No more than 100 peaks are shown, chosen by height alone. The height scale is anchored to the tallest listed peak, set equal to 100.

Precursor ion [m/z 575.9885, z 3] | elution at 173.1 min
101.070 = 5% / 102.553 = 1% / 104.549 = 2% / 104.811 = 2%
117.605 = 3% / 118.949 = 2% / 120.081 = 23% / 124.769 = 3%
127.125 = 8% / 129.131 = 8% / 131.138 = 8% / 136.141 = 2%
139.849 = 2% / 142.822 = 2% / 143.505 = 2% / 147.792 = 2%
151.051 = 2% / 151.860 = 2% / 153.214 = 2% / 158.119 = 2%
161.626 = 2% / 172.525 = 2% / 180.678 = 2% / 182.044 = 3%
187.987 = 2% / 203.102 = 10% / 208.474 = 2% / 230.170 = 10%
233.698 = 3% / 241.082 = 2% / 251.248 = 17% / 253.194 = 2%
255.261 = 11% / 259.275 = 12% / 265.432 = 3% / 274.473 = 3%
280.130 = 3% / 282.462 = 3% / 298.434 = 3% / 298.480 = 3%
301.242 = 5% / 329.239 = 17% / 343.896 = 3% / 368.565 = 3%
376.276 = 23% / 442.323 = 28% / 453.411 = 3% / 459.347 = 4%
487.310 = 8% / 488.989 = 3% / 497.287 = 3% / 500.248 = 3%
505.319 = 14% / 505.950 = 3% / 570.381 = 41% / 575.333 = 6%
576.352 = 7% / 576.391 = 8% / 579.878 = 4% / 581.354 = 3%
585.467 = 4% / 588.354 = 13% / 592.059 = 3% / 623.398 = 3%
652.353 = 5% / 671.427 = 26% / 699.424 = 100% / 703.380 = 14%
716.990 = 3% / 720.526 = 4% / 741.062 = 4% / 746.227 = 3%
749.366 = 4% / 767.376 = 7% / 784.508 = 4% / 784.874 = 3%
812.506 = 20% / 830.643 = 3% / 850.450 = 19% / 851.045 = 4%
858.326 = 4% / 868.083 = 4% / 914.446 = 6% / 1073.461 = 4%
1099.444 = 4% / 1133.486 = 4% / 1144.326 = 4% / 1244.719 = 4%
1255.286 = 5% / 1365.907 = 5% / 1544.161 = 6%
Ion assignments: {"699.42": "b4", "570.38": "b3", "442.32": "b2", "671.43": "a4", "120.08": "immonium F", "376.28": "y1", "812.51": "b5", "850.45": "y5-CH4SO", "329.24": "b1", "703.38": "y4-CH4SO", "505.32": "y2", "588.35": "y3-CH4SO", "230.17": "whole tag", "129.13": "reporter ion", "127.13": "reporter ion", "487.31": "y2-H2O", "131.14": "reporter ion", "767.38": "y4", "914.45": "y5", "652.35": "y3", "101.07": "immonium Q", "301.24": "a1", "749.37": "y4-H2O", "784.51": "a5"}
Proposed peptide: (tmt)-VLQEIFDM(ox)EK(tmt)
Confidence: near certain, 99%
Elemental formula: C72[13C]8H130N14[15N]2O23S
Error: +0.7 ppm
Explained intensity: 62%
Bonds covered: 9 of 9
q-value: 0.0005
Organism: Mytilus galloprovincialis

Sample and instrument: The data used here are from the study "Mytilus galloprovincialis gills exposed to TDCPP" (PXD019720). In terms of species, the sample is from Mytilus galloprovincialis. Recorded for this sample: run type: fraction series; material: gills; mixed conditions: control, solvent control (acetone) and TDCPP 10 µg/L at 7 and 28 days; extract: high pH reversed-phase peptide fraction; fraction: fraction 5. Digestion protease: trypsin. Acquired on LTQ Orbitrap Elite.